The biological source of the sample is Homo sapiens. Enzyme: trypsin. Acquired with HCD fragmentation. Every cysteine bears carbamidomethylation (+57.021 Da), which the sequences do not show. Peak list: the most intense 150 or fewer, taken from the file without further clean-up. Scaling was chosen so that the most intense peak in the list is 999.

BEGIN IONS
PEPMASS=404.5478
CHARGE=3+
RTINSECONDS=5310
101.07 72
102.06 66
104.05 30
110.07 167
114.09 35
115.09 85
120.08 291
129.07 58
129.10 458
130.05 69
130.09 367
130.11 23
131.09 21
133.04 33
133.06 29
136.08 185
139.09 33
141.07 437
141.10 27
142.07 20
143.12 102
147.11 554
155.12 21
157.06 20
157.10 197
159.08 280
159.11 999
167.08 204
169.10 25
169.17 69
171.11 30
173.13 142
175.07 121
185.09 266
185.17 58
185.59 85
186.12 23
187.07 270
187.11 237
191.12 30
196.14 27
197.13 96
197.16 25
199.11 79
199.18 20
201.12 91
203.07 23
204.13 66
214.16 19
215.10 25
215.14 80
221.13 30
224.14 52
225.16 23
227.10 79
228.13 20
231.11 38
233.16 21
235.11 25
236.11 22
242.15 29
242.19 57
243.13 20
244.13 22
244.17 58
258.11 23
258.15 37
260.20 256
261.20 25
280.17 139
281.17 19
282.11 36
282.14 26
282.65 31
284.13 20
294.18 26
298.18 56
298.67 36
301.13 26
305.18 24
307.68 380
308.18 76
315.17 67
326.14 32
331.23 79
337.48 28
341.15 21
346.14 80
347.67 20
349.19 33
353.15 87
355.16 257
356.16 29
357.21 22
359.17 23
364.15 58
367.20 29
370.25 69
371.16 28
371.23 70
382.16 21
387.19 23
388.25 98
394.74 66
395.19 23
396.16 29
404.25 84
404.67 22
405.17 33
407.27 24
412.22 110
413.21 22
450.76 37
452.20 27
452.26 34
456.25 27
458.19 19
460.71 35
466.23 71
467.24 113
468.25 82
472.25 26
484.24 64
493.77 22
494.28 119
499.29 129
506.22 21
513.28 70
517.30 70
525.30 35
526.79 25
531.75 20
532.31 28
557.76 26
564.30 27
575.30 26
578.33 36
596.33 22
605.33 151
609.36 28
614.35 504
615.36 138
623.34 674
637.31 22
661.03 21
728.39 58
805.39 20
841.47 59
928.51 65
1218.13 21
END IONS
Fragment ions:
101.07,Imm-Q
102.06,Imm-E
129.10,y1-18
130.09,y1-17
130.11,y1-18 isotope
131.09,y1-17 isotope
147.11,y1
159.08,a2
187.07,b2
242.19,y2-18
260.20,y2
261.20,y2 isotope
280.17,int PSL-18
281.17,int PSL-18 isotope
284.13,b3
298.18,int PSL
298.67,y5-18^2+
307.68,y5^2+
308.18,y5^2+ isotope
315.17,int SLN
353.15,b4-18
355.16,int PEQ
370.25,y3-18
371.16,b4
371.23,y3-17
388.25,y3
412.22,int PSLN
456.25,y8-17^2+
466.23,b5-18
468.25,int PEQL
484.24,b5
499.29,y4-18
513.28,y9^2+
517.30,y4
596.33,y5-18
614.35,y5
615.36,y5 isotope
728.39,y6
841.47,y7
928.51,y8
Peptide: ADPSLNPEQLK
Certainty: 99%
Other possibilities: nothing close
Mods: none
Calculated monoisotopic mass: 1210.6194 Da
Error: +1.8 ppm
Protein match: Protein kinase C and casein kinase substrate in neurons protein 2 (PACSIN2, Q9UNF0)
Residues: 178-188
Observed mass: 1210.622 Da
Order taken from the database: A1-D2